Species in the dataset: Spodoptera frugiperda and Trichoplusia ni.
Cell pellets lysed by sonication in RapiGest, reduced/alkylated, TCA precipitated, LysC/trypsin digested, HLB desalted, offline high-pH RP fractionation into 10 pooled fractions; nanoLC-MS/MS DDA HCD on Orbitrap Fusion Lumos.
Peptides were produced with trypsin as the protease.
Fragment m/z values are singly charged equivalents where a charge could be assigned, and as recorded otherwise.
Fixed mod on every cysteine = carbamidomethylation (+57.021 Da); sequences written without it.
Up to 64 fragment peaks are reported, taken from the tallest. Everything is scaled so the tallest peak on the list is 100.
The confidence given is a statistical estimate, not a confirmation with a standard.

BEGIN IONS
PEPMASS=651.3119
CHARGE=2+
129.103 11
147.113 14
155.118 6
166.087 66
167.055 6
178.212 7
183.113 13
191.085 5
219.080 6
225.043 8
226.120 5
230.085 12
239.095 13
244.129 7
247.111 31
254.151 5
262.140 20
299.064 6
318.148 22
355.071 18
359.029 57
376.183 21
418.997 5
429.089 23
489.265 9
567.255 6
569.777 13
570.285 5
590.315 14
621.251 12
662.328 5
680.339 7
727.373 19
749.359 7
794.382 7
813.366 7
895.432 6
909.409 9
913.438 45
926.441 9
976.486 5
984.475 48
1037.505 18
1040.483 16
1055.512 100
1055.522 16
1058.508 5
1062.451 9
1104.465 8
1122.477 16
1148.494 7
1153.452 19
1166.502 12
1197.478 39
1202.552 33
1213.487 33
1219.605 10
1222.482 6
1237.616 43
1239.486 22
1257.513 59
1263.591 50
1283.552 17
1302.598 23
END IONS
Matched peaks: 147.113 [y1], 262.140 [y2], 376.183 [y3], 489.265 [y4], 590.315 [y5], 727.373 [y6], 913.438 [y8], 984.475 [y9], 1055.512 [y10], 1202.552 [y11], 247.111 [b2], 318.148 [b3], 926.441 [b9], 1040.483 [b10], 129.103 [y1-H2O], 244.129 [y2-H2O], 895.432 [y8-H2O], 1037.505 [y10-H2O], 183.113 [b2-CH4SO], 254.151 [b3-CH4SO], 749.359 [b8-CH4SO], 976.486 [b10-CH4SO]
Best hit: VM(ox)AAGEHTINN(deam)K
Probability correct: 0.99
Chemical formula: C53H88N16O20S | Precursor error: +0.8 ppm | Backbone bonds with an ion: 10 of 11 | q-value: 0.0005 | Neutral mass: 1300.609 Da | Residues the ladder does not order: G5-E6